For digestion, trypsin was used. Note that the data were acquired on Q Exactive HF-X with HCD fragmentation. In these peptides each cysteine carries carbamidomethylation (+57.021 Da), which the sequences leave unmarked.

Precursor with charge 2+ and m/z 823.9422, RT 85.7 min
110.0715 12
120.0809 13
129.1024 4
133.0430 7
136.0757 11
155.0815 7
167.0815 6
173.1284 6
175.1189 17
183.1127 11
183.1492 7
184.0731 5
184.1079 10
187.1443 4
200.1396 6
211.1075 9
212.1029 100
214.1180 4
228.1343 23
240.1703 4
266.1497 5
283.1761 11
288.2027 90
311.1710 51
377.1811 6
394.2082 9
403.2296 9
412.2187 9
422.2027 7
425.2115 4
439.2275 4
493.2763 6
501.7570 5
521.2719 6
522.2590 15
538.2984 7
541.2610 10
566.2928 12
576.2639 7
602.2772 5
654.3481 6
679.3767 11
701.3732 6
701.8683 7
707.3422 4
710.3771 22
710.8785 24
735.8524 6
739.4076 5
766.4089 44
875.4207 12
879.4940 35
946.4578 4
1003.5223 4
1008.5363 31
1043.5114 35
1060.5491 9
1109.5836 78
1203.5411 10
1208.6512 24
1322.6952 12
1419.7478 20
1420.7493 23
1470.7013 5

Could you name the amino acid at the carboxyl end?
Arginine [R].

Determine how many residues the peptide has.
Residue count: 14.

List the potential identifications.
LNPNVTELSLYDIR - high

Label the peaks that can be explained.
175.1189  y1
288.2027  y2
403.2296  y3
566.2928  y4
679.3767  y5
766.4089  y6
879.4940  y7
1008.5363  y8
1109.5836  y9
1208.6512  y10
1322.6952  y11
1419.7478  y12
710.3771  y12++
228.1343  b2
439.2275  b4
538.2984  b5
701.3732  y12-H2O++
701.8683  y12-NH3++
211.1075  b2-NH3
422.2027  b4-NH3
521.2719  b5-NH3
200.1396  a2
184.1079  internal NP-CO
212.1029  internal NP
214.1180  internal NV
311.1710  internal PNV
412.2187  internal PNVT
425.2115  internal NPNV
541.2610  internal PNVTE
654.3481  internal PNVTEL
136.0757  imm. Y
710.8785  y12++ isotope
1420.7493  y12 isotope

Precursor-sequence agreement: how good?
The deviation from the calculated m/z of 823.9410 is +1.4 ppm.